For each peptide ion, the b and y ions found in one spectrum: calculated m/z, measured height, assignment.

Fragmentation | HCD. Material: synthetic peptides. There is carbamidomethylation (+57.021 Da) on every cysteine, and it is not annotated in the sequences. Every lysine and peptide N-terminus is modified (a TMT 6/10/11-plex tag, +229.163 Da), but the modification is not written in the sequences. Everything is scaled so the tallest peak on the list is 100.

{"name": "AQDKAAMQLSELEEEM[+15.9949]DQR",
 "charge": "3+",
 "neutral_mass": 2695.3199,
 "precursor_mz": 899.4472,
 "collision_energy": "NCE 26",
 "peaks": [[303.178, 100, "y2"], [544.293, 20, "b3"], [651.866, 40, "b8 2+"], [708.408, 40, "b9 2+"], [751.924, 20, "b10 2+"], [816.445, 20, "b11 2+"], [872.987, 20, "b12 2+"], [1197.582, 20, "b17 2+"], [1198.567, 20, "y18 2+"]]}

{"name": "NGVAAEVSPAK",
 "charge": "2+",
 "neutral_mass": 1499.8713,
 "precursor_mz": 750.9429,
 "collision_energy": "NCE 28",
 "peaks": [[344.213, 33, "b1"], [376.276, 43, "y1"], [401.235, 18, "b2"], [500.303, 77, "b3"], [544.366, 100, "y3"], [571.340, 50, "b4"], [631.398, 76, "y4"], [642.377, 33, "b5"], [730.466, 51, "y5"], [771.420, 60, "b6"], [859.509, 29, "y6"], [870.488, 50, "b7"], [930.546, 33, "y7"], [957.520, 50, "b8"], [1001.583, 44, "y8"], [1100.651, 8, "y9"], [1125.610, 9, "b10"], [1157.673, 15, "y10"]]}

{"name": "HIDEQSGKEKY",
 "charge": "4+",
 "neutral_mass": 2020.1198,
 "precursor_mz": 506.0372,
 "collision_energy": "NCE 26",
 "peaks": [[182.081, 4, "y1"], [240.660, 1, "b2 2+"], [298.174, 34, "b3 2+"], [362.695, 21, "b4 2+"], [367.229, 22, "b1"], [390.569, 2, "y6 3+"], [426.724, 24, "b5 2+"], [433.255, 2, "y7 3+"], [451.922, 2, "b8 3+"], [470.240, 7, "b6 2+"], [480.313, 10, "b2"], [494.937, 1, "b9 3+"], [513.323, 6, "y4 2+"], [539.339, 7, "y2"], [541.834, 36, "y5 2+"], [552.307, 2, "y10 3+"], [585.350, 100, "y6 2+"], [595.340, 15, "b3"], [614.023, 2, "b10 3+"], [649.379, 28, "y7 2+"], [668.382, 5, "y3"], [713.901, 20, "y8 2+"], [724.383, 18, "b4"], [771.414, 13, "y9 2+"], [852.441, 4, "b5"]]}

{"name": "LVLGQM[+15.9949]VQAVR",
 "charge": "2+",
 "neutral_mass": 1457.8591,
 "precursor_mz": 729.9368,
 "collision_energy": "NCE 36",
 "peaks": [[175.119, 62, "y1"], [343.254, 100, "b1"], [345.224, 15, "y3"], [442.323, 77, "b2"], [555.407, 46, "b3"], [572.352, 8, "y5"], [612.428, 15, "b4"], [740.487, 31, "b5"], [887.522, 8, "b6"], [904.467, 15, "y8"], [1017.551, 23, "y9"], [1116.619, 23, "y10"], [1284.755, 8, "b10"]]}

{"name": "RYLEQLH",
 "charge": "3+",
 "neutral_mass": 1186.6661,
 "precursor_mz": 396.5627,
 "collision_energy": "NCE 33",
 "peaks": [[156.077, 98, "y1"], [193.639, 6, "b1 2+"], [269.161, 6, "y2"], [275.171, 2, "b2 2+"], [331.713, 4, "b3 2+"], [386.271, 2, "b1"], [396.234, 57, "b4 2+"], [460.264, 100, "b5 2+"], [516.806, 16, "b6 2+"], [526.262, 2, "y4"], [549.335, 2, "b2"], [791.461, 12, "b4"], [919.520, 15, "b5"]]}

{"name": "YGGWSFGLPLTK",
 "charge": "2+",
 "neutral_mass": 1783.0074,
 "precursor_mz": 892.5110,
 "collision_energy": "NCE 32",
 "peaks": [[376.276, 28, "y1"], [393.234, 20, "b1"], [450.255, 9, "b2"], [477.323, 21, "y2"], [507.276, 12, "b3"], [590.407, 3, "y3"], [687.460, 100, "y4"], [693.356, 18, "b4"], [780.388, 17, "b5"], [800.544, 8, "y5"], [857.566, 22, "y6"], [927.456, 14, "b6"], [984.478, 28, "b7"], [1004.634, 12, "y7"], [1091.666, 14, "y8"], [1097.562, 48, "b8"], [1194.615, 1, "b9"], [1277.745, 3, "y9"], [1307.699, 6, "b10"], [1334.767, 3, "y10"], [1391.788, 10, "y11"], [1408.746, 5, "b11"]]}

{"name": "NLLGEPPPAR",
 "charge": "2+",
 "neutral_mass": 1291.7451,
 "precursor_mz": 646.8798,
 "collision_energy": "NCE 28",
 "peaks": [[175.119, 12, "y1"], [343.209, 2, "y3"], [344.213, 12, "b1"], [440.262, 2, "y4"], [457.297, 14, "b2"], [537.314, 100, "y5"], [570.381, 16, "b3"], [627.403, 8, "b4"], [666.357, 2, "y6"], [723.378, 11, "y7"], [756.445, 78, "b5"], [836.462, 7, "y8"], [853.498, 3, "b6"], [949.547, 4, "y9"], [950.551, 2, "b7"], [1118.641, 3, "b9"]]}

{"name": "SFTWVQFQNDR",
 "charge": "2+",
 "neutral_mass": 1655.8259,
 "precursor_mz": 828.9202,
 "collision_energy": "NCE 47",
 "peaks": [[175.119, 100, "y1"], [290.146, 10, "y2"], [317.202, 79, "b1"], [404.189, 11, "y3"], [464.271, 54, "b2"], [532.247, 5, "y4"], [565.318, 79, "b3"], [751.398, 30, "b4"], [807.374, 5, "y6"], [850.466, 10, "b5"], [906.443, 3, "y7"], [978.525, 3, "b6"], [1092.522, 2, "y8"]]}

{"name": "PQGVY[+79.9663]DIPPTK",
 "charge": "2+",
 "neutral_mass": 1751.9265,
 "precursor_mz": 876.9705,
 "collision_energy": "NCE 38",
 "peaks": [[376.276, 25, "y1"], [455.282, 14, "b2"], [477.323, 6, "y2"], [512.303, 11, "b3"], [574.376, 19, "y3"], [611.371, 11, "b4"], [671.429, 100, "y4"], [784.513, 16, "y5"], [854.401, 3, "b5"], [899.540, 2, "y6"], [969.428, 49, "b6"], [1082.512, 21, "b7"], [1142.570, 2, "y7"], [1179.565, 2, "b8"], [1298.660, 1, "y9"]]}

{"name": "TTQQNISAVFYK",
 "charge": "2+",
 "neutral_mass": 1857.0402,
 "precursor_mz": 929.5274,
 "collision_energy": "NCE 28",
 "peaks": [[331.218, 41, "b1"], [376.276, 79, "y1"], [432.266, 24, "b2"], [539.339, 57, "y2"], [560.324, 34, "b3"], [686.407, 90, "y3"], [688.383, 32, "b4"], [785.476, 22, "y4"], [802.426, 44, "b5"], [856.513, 39, "y5"], [915.510, 82, "b6"], [943.545, 100, "y6"], [1002.542, 28, "b7"], [1056.629, 25, "y7"], [1073.579, 51, "b8"], [1170.672, 32, "y8"], [1172.647, 55, "b9"], [1298.731, 22, "y9"], [1319.716, 46, "b10"], [1426.789, 19, "y10"], [1482.779, 31, "b11"]]}

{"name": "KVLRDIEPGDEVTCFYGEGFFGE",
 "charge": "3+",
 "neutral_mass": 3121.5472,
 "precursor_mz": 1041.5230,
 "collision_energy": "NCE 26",
 "peaks": [[148.060, 18, "y1"], [205.082, 14, "y2"], [352.150, 75, "y3"], [499.219, 16, "y4"], [535.858, 19, "b5 2+"], [556.240, 14, "y5"], [592.400, 15, "b6 2+"], [656.921, 81, "b7 2+"], [742.304, 51, "y7"], [791.472, 53, "b10 2+"], [855.993, 26, "b11 2+"], [905.368, 16, "y8"], [905.527, 70, "b12 2+"], [956.051, 39, "b13 2+"], [1109.601, 65, "b15 2+"], [1191.132, 100, "b16 2+"], [1284.164, 55, "b18 2+"], [1312.675, 53, "b19 2+"], [1386.209, 59, "b20 2+"]]}

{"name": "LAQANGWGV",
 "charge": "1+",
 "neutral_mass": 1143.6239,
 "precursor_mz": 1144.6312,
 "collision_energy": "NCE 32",
 "peaks": [[343.254, 56, "b1"], [361.187, 2, "y3"], [414.291, 64, "b2"], [542.350, 100, "b3"], [603.289, 2, "y6"], [613.387, 52, "b4"], [727.430, 58, "b5"], [731.347, 1, "y7"], [784.451, 58, "b6"], [802.384, 1, "y8"], [970.531, 35, "b7"], [1027.552, 17, "b8"]]}